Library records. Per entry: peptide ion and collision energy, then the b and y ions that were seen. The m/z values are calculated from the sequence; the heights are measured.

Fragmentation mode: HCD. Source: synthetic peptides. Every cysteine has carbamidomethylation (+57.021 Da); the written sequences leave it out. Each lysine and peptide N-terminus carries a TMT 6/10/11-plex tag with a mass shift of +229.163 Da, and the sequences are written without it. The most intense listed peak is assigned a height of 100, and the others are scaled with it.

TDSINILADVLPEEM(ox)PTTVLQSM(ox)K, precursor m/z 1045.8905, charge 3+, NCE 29
376.276 15 y1
446.245 6 b2
523.311 8 y2
533.277 4 b3
610.343 23 y3
625.355 12 y9++
646.361 15 b4
698.872 4 y10++
738.402 23 y4
760.404 52 b5
851.486 40 y5
873.488 81 b6
876.441 52 y13++
932.984 4 y14++
950.554 15 y6
986.572 27 b7
1051.602 8 y7
1057.609 21 b8
1152.650 6 y8
1172.636 73 b9
1249.702 65 y9
1271.704 67 b10
1384.788 100 b11
1396.738 8 y10
1525.780 4 y11
1610.884 2 b13
1739.927 4 b14
1751.876 31 y13
1886.962 2 b15

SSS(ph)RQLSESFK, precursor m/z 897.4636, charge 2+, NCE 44
317.202 100 b1
376.276 99 y1
404.234 39 b2
523.344 48 y2
610.376 68 y3
612.351 18 y8++
739.419 22 y4
826.451 38 y5
939.535 18 y6
1067.593 15 y7

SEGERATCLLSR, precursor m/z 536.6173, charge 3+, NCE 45
175.119 100 y1
262.151 26 y2
317.202 24 b1
375.235 26 y3
394.709 15 b5++
430.227 4 b6++
446.245 32 b2
480.751 24 b7++
488.319 31 y4
488.771 15 y8++
503.266 35 b3
560.766 52 b8++
581.803 26 y10++
617.308 18 b9++
632.309 37 b4
646.325 7 y11++
648.350 38 y5
673.850 8 b10++
717.366 17 b11++
749.397 37 y6
820.435 38 y7
960.495 6 b7
1120.525 4 b8
1233.609 4 b9

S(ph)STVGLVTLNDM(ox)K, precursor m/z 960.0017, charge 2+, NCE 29
376.276 88 y1
397.169 66 b1
484.201 8 b2
523.311 100 y2
585.248 10 b3
638.338 30 y3
684.317 23 b4
741.338 17 b5
752.381 33 y4
854.422 42 b6
865.465 30 y5
953.491 46 b7
966.513 58 y6
1065.581 23 y7
1167.622 4 b9
1178.665 6 y8
1235.687 37 y9
1281.665 13 b10
1334.755 12 y10
1396.692 20 b11
1435.803 5 y11
1522.835 11 y12
1543.728 4 b12

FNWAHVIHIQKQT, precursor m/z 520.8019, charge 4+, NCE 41
120.066 3 y1
377.239 24 b1
443.232 100 b5++
491.282 80 b2
492.295 31 y6++
492.766 51 b6++
548.837 3 y7++
549.308 20 b7++
598.372 5 y8++
605.382 29 y3
617.838 14 b8++
666.901 4 y9++
677.361 43 b3
733.441 27 y4
748.398 63 b4
846.525 14 y5
885.457 17 b5
983.584 8 y6
984.525 10 b6
1096.668 4 y7
1097.609 10 b7

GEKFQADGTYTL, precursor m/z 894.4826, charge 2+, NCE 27
233.150 4 y2
396.213 2 y3
416.234 4 b2
560.332 7 b6++
617.845 100 b7++
646.356 6 b8++
696.880 35 b9++
773.492 1 b3
778.411 60 b10++
828.935 55 b11++
868.405 1 y8
920.561 2 b4
1048.619 2 b5
1119.656 2 b6
1234.683 2 b7
1392.752 2 b9

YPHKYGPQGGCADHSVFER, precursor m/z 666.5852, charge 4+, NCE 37
175.119 65 y1
226.119 9 y3++
304.162 9 y2
314.176 15 b3++
328.873 14 b4+++
383.227 6 b5+++
387.698 32 y6++
393.234 88 b1
402.234 32 b6+++
434.585 3 b7+++
445.212 8 y7++
451.230 26 y3
477.271 17 b8+++
480.730 5 y8++
490.286 10 b2
492.805 41 b4++
496.278 10 b9+++
515.286 14 b10+++
550.298 38 y4
560.746 4 y9++
568.629 7 b11+++
574.337 26 b5++
589.256 1 y10++
602.848 46 b6++
617.767 5 y11++
627.345 14 b3
630.650 19 b13+++
637.330 100 y5
651.374 6 b7++
676.337 10 b14+++
705.347 4 b15+++
715.403 17 b8++
725.352 4 y17+++
730.323 5 y13++
743.914 7 b9++
757.702 14 y18+++
758.833 2 y14++
772.425 11 b10++
774.389 49 y6
830.407 3 b18+++
852.440 6 b11++
887.959 3 b12++
889.416 15 y7
945.472 23 b13++
960.453 10 y8
984.603 2 b4
1120.484 3 y9
1177.505 3 y10
1234.527 7 y11
1459.638 2 y13
1516.660 2 y14

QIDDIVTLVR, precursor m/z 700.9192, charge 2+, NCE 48
175.119 78 y1
274.187 11 y2
358.229 51 b1
387.271 8 y3
471.313 13 b2
488.319 6 y4
586.340 19 b3
587.388 4 y5
700.472 25 y6
701.367 100 b4
814.451 28 b5
815.499 15 y7
913.519 7 b6
930.525 2 y8
1014.567 2 b7
1043.609 2 y9
1226.719 1 b9

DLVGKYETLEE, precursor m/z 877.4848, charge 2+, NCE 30
277.103 2 y2
345.197 32 b1
458.281 19 b2
486.318 14 b5++
491.235 1 y4
557.350 22 b3
567.850 13 b6++
614.371 3 b4
632.371 50 b7++
682.895 52 b8++
739.437 56 b9++
803.958 100 b10++
971.629 3 b5
1134.692 1 b6
1140.599 2 y7
1197.620 13 y8
1263.735 2 b7
1296.688 5 y9
1409.773 7 y10